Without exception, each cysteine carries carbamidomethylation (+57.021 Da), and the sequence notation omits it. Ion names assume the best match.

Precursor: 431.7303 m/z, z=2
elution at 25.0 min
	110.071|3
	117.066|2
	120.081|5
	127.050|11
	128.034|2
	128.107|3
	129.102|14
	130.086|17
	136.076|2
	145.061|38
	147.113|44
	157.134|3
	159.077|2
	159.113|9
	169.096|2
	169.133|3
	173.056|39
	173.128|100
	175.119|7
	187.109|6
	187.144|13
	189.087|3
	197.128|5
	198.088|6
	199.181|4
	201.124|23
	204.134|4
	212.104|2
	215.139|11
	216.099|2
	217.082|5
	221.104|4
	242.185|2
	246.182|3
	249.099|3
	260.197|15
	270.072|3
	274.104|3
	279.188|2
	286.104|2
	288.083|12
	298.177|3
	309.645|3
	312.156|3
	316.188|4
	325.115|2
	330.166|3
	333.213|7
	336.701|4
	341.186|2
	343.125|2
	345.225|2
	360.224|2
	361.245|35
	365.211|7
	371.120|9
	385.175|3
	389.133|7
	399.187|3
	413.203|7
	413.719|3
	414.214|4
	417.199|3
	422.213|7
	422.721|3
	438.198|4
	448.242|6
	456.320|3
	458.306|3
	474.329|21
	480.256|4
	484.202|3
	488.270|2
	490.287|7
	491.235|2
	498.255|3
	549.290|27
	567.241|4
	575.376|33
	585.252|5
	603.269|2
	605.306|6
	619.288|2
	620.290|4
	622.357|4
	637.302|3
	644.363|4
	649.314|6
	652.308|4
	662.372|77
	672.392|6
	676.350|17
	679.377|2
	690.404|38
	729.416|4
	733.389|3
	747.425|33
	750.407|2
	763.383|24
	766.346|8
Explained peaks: y1 = 147.11, y2 = 260.20, y3 = 361.25, y4 = 474.33, y5 = 575.38, y6 = 690.40, y7 = 747.43, b2 = 173.06, b3 = 288.08, b4 = 389.13, y1-H2O = 129.10, y1-NH3 = 130.09, y2-H2O = 242.19, y4-H2O = 456.32, y5-H2O 2+ = 279.19, y6-H2O = 672.39, y6-H2O 2+ = 336.70, y7-H2O = 729.42, y7-H2O 2+ = 365.21, b3-H2O = 270.07, b4-H2O = 371.12, b5-H2O = 484.20, b6-H2O = 585.25, a2 = 145.06, parent-H2O 2+ = 422.72, int(TI-CO) = 187.14, int(DT-CO) = 189.09, int(TI-H2O) = 197.13, int(TI) = 215.14, int(DT) = 217.08, int(GDT) = 274.10, int(TIT-H2O) = 298.18, int(DTI-H2O) = 312.16, int(TIT) = 316.19, int(DTI) = 330.17
Candidate sequences:
1) N[Deamidated]GDTITIK (confidence 99%)
Modifications: deamidation on N1 | Theoretical neutral mass: 861.4444 Da | Intensity explained: 48% | Cleavages seen: 7 of 7 | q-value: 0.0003 | From protein: Fatty acid-binding protein, heart (Fabp3, P11404) | Position in protein: 46-53 | Protein's organism: Mus musculus | Neutral mass: 861.446 Da

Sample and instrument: Material from Mus musculus was analysed. Sample conditions: material: primary myoblasts; genotype: floxed control (Tnf flox); time: 2 days differentiation; extract: cytoplasmic protein fraction. Protease: trypsin. The spectra come from Orbitrap Exploris 480, and fragmentation was by HCD.